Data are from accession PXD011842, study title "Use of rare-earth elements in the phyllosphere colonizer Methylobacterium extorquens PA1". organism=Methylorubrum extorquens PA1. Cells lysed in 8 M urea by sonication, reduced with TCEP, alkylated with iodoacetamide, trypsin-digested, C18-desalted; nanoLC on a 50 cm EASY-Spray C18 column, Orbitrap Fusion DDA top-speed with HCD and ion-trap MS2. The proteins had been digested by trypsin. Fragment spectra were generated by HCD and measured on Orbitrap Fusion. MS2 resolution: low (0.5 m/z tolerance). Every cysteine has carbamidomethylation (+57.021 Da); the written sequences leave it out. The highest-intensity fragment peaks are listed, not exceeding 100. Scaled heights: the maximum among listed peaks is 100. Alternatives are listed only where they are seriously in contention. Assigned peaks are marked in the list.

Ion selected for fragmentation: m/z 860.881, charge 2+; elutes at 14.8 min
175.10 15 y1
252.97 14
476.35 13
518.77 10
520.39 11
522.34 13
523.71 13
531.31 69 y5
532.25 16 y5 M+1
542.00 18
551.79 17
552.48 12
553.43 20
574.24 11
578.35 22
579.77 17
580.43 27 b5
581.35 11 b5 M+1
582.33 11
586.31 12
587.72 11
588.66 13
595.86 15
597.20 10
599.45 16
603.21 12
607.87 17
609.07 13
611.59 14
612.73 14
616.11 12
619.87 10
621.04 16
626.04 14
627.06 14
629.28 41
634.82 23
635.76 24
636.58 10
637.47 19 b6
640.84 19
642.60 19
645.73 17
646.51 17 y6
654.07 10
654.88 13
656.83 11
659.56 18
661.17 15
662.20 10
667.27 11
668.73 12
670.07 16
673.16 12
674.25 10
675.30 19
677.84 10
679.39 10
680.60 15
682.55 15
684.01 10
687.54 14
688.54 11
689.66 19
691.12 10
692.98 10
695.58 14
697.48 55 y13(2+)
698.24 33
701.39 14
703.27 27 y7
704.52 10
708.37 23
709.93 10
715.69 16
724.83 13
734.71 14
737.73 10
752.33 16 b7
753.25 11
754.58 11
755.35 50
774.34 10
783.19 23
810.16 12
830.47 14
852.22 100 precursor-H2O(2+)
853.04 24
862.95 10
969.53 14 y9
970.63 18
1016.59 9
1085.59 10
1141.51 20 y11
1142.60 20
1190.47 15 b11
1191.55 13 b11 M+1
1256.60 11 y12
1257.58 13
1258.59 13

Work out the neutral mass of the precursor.
A neutral mass of 1719.747 Da follows from (m/z − 1.00728) × 2.

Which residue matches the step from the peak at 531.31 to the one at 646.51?
The gap equals 115.20 and corresponds to aspartate (D), which has a residue mass of 115.03.

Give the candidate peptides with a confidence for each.
IVDHDGDHEGDGGIER
Confidence in the match: firm

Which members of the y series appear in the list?
y1, y5, y6, y7, y9, y11, y12 and y13.